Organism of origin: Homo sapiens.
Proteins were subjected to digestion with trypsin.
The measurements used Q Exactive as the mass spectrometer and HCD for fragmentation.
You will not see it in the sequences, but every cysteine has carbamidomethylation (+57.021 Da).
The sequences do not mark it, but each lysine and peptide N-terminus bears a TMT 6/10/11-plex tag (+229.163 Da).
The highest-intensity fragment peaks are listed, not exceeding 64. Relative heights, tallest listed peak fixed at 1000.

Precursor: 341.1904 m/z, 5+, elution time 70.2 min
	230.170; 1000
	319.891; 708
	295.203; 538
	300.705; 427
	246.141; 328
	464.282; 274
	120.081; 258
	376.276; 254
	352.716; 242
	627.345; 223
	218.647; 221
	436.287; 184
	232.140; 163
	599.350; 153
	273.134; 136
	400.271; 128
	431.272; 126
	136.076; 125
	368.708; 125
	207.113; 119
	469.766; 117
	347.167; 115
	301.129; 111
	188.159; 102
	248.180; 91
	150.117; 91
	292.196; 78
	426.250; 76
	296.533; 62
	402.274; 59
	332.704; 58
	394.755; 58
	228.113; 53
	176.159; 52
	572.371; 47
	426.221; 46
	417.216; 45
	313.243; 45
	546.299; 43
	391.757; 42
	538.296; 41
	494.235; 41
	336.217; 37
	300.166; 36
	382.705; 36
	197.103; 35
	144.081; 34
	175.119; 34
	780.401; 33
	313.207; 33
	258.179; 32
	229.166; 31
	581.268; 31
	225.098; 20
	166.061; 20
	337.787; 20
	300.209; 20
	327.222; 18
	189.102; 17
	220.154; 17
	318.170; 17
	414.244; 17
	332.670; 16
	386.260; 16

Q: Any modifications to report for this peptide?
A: No reportable modification.

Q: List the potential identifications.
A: PHYHSFDGRK (99%)

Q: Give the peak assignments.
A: 120.08 -> imm F | 136.08 -> imm Y | 230.17 -> intact tag | 258.18 -> y2-NH3 2+ | 295.20 -> y3 2+ | 327.22 -> b1 | 337.79 -> prec-NH3 5+ | 352.72 -> y4 2+ | 376.28 -> y1 | 382.71 -> b4 2+ | 417.22 -> b5-H2O 2+ | 426.22 -> b5 2+ | 426.25 -> y5 2+ | 436.29 -> a2 | 464.28 -> b2 | 469.77 -> y6 2+ | 538.30 -> y7 2+ | 572.37 -> y3-NH3 | 599.35 -> a3 | 627.35 -> b3

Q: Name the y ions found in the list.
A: y1, y3, y4, y5, y6 and y7.

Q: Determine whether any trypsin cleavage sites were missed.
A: The missed-cleavage count is 1, with no cut after R9.

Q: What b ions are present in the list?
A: b1, b2, b3, b4 and b5.